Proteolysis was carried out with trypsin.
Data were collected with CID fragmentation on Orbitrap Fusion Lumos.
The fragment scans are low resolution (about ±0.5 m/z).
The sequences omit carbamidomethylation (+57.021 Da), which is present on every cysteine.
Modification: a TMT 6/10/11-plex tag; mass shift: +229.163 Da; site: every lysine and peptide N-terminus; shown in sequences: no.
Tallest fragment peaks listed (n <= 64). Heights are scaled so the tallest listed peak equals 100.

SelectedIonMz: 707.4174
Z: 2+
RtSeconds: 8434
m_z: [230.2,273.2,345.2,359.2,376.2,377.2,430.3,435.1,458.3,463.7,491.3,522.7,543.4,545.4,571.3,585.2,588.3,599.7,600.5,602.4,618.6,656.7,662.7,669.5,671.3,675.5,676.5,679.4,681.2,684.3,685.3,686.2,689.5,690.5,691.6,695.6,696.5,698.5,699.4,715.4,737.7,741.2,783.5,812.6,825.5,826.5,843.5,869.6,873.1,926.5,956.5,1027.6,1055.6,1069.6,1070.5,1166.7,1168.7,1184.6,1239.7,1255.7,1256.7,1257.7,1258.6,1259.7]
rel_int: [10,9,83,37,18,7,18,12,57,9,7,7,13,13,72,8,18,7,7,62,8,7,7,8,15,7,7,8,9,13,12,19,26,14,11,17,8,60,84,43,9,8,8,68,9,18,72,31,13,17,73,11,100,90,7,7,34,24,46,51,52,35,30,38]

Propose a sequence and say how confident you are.
DLLQLGGELAR (0.99)

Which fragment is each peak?
y5++ 273.2
b1 345.2
y3 359.2
a2 430.3
b2 458.3
a3 543.4
y5 545.4
b3 571.3
y6-NH3 585.2
y6 602.4
a4 671.3
parent-H2O++ 698.5
b4 699.4
y7 715.4
b5 812.6
y8-H2O 825.5
y8-NH3 826.5
y8 843.5
b6 869.6
b7 926.5
y9 956.5
a8 1027.6
b8 1055.6
y10 1069.6
y10 isotope 1070.5
b9 1168.7
b10 1239.7